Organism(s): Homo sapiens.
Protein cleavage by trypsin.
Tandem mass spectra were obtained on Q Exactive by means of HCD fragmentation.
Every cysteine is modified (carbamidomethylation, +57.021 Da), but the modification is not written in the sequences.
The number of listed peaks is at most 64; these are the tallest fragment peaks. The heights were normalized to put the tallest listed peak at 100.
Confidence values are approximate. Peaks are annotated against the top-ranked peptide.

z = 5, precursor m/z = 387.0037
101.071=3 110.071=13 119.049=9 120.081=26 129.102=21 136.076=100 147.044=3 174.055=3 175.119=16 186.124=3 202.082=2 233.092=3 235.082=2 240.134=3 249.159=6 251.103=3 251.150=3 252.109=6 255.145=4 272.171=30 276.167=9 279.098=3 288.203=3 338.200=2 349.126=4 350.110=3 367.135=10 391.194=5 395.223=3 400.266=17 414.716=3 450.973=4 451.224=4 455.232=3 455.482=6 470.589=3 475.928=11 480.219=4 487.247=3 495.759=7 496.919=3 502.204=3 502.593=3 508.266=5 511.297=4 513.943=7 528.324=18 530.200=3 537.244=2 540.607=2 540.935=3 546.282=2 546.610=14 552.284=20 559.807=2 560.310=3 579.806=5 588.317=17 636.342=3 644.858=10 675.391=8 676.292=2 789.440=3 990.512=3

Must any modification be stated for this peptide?
No, nothing to report.

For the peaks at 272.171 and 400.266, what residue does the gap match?
The observed gap, 128.095, agrees with the residue mass of lysine (K), 128.095.

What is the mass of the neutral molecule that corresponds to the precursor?
Using (m/z − 1.00728) × 5, the mass is 1929.982 Da.

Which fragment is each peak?
101.071 (immonium Q), 110.071 (immonium H), 120.081 (immonium F), 136.076 (immonium Y), 175.119 (y_1), 186.124 (internal GK), 202.082 (internal SN), 249.159 (a_2), 251.103 (internal YD-CO), 251.150 (internal HL), 252.109 (internal NH), 255.145 (y_2-NH3), 272.171 (y_2), 279.098 (internal YD), 338.200 (y_5²⁺), 367.135 (internal DNH), 395.223 (y_6²⁺), 400.266 (y_3), 475.928 (y_12³⁺), 480.219 (internal DNHL), 487.247 (y_8-NH3²⁺), 495.759 (y_8²⁺), 511.297 (y_4-NH3), 513.943 (y_13³⁺), 528.324 (y_4), 530.200 (internal YDNH), 552.284 (y_14³⁺), 559.807 (y_9²⁺), 560.310 (y_9²⁺ isotope), 579.806 (y_10-NH3²⁺), 588.317 (y_10²⁺), 636.342 (y_11-NH3²⁺), 644.858 (y_11²⁺), 675.391 (y_5), 789.440 (y_6), 990.512 (y_8)

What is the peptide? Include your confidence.
LYDNHLGKSNNFQKPR
Est. probability: 99%

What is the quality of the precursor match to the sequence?
Since the calculated m/z is 387.0035, the error works out to +0.6 ppm.

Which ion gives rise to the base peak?
The ion at m/z 136.076 is immonium Y, corresponding to the immonium ion of tyrosine.

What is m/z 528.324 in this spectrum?
That peak, m/z 528.324, is y_4: the last 4 residues (QKPR), charge 1+.